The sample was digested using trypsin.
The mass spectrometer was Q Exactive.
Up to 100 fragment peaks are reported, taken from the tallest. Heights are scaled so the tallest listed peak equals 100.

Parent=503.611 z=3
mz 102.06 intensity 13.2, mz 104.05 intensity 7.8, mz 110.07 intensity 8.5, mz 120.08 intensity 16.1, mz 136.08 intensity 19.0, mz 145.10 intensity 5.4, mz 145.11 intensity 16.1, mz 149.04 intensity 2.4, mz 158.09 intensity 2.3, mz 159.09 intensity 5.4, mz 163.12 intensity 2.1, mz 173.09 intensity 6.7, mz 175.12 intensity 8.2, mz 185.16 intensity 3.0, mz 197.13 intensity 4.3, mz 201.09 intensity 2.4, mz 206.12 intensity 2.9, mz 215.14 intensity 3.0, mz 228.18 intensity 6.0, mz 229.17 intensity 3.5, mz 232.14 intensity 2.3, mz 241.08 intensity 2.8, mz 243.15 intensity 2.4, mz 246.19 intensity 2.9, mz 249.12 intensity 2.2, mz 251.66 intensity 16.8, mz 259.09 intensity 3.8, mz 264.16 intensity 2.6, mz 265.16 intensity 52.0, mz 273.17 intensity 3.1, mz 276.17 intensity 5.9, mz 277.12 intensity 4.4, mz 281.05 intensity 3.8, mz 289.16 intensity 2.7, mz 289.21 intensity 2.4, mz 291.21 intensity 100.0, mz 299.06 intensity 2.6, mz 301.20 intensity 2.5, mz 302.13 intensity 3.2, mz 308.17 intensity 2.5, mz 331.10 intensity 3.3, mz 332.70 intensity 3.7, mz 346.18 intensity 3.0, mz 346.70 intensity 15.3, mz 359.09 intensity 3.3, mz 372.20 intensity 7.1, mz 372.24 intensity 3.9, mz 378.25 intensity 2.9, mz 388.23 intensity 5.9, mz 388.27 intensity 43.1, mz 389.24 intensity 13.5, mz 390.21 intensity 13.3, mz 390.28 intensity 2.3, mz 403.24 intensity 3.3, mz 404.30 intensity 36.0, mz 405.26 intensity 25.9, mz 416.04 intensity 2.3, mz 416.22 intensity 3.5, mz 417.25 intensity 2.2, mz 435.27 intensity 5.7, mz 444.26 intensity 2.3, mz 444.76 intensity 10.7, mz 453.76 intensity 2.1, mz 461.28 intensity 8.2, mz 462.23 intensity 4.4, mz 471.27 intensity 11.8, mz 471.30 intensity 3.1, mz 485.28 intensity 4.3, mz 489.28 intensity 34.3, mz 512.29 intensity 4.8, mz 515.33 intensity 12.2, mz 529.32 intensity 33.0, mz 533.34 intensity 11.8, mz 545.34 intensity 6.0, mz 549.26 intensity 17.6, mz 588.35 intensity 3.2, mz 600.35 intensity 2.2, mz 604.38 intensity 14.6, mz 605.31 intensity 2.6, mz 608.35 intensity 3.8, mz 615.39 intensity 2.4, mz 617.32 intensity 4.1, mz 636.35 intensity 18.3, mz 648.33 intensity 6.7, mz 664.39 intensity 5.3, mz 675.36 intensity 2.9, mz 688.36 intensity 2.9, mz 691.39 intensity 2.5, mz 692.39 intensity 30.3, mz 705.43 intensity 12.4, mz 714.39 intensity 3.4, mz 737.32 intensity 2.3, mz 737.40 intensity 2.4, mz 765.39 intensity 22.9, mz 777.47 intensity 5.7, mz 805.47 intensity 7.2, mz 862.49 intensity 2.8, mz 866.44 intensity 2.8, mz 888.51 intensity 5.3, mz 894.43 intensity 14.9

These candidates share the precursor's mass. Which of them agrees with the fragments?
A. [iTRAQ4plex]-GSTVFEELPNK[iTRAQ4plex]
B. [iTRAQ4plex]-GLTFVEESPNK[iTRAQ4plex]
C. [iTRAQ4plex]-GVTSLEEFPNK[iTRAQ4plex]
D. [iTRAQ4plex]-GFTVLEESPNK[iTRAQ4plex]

[iTRAQ4plex]-GSTVFEELPNK[iTRAQ4plex], labeled A.

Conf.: 99%
Peaks accounted for:
y1: 291.21
b4: 489.28
y2: 405.26
b6: 765.39
b5: 636.35
y3(2+): 251.66
cleaved tag: 145.11
immonium F: 120.08
b7: 894.43
b3: 390.21
immonium E: 102.06
b4-H2O: 471.27
a4: 461.28
b3-H2O: 372.20
y2-NH3: 388.23
y3-NH3: 485.28
a5: 608.35
a7: 866.44
b2: 289.16
a6: 737.40
y4: 615.39
y3-NH3(2+): 243.15